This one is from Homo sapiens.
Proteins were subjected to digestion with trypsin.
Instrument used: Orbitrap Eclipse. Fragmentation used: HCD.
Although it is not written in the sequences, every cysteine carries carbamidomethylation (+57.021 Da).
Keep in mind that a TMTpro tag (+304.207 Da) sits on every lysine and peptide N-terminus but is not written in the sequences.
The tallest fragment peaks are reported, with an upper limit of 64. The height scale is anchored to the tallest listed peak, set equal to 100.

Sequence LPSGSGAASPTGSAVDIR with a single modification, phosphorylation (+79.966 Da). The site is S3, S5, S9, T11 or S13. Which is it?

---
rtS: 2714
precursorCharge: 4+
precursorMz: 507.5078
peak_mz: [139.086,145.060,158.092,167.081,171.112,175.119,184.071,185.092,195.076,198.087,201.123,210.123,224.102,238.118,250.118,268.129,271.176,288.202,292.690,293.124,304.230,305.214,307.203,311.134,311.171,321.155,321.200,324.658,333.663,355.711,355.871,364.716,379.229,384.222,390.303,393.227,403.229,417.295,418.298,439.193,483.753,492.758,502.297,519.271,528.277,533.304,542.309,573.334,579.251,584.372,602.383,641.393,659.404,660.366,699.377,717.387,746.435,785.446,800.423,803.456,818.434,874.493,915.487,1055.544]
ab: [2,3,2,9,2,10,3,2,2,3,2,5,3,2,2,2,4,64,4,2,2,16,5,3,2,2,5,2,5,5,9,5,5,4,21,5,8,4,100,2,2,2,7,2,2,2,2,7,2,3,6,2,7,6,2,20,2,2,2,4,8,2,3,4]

S9 accounts for y8 at 818.434 and y9 at 915.487, which T11 cannot do. Localization to S9 is in line with b5 at 746.435, b6 at 803.456 and b7 at 874.493; localization to S5 is not. Judged by y6 at 660.366, y7 at 717.387 and y8 at 818.434, the fit is to S9 and not to S13. So it is S9: LPSGSGAAS[+79.9663]PTGSAVDIR.

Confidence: near certain, 99%
Peak labels: internal SG = 145.060, y1-NH3 = 158.092, internal PS-H2O = 167.081, internal AV = 171.112, y1 = 175.119, internal PS = 185.092, y2-NH3 = 271.176, y2 = 288.202, intact tag = 305.214, a1 = 390.303, y3 = 403.229, b1 = 418.298, y10-H3PO4 2+ = 492.758, y4 = 502.297, y11-H3PO4 2+ = 528.277, y5 = 573.334, b3-H2O = 584.372, b3 = 602.383, b4-H2O = 641.393, b4 = 659.404, y6 = 660.366, y7-H2O = 699.377, y7 = 717.387, b5 = 746.435, b6-H2O = 785.446, y8-H2O = 800.423, b6 = 803.456, y8 = 818.434, b7 = 874.493, y9 = 915.487, y11-H3PO4 = 1055.544